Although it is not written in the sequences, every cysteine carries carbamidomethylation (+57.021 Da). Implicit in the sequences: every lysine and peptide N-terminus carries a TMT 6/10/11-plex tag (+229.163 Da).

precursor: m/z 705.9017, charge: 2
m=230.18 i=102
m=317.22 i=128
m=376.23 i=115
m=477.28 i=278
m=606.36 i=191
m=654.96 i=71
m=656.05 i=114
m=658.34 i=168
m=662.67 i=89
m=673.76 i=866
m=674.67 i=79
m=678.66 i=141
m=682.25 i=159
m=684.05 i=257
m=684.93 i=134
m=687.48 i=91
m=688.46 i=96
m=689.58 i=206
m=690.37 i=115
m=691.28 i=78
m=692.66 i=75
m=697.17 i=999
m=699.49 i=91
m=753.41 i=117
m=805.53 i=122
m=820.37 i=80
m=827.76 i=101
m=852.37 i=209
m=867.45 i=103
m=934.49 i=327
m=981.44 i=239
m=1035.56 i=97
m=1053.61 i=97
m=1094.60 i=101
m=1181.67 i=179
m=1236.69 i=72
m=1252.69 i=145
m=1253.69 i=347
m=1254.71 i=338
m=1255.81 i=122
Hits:
#1 SINNFETK, 0.99
Calculated mass: 1409.7920 Da; Mass error: -2.3 ppm; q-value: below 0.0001; Protein: Caspase-3 (Casp3, P55213); Position in protein: 12-19; Species: Rattus norvegicus; Neutral mass: 1409.789 Da; Order not fixed by the main ion series: none
Explained peaks:
ion	m/z
b1	317.22
y1	376.23
y2	477.28
y3	606.36
b4	658.34
precursor-H2O²⁺	697.17
y4	753.41
b5	805.53
y5	867.45
b6	934.49
y6	981.44
b7	1035.56
y7	1094.60

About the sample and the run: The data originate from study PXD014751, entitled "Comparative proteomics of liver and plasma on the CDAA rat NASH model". In terms of species, the sample is from Rattus norvegicus. Enzymatic digestion was performed using trypsin. Data were collected with CID fragmentation on Orbitrap Fusion Lumos. Expect fragment mass errors of up to 0.5 m/z.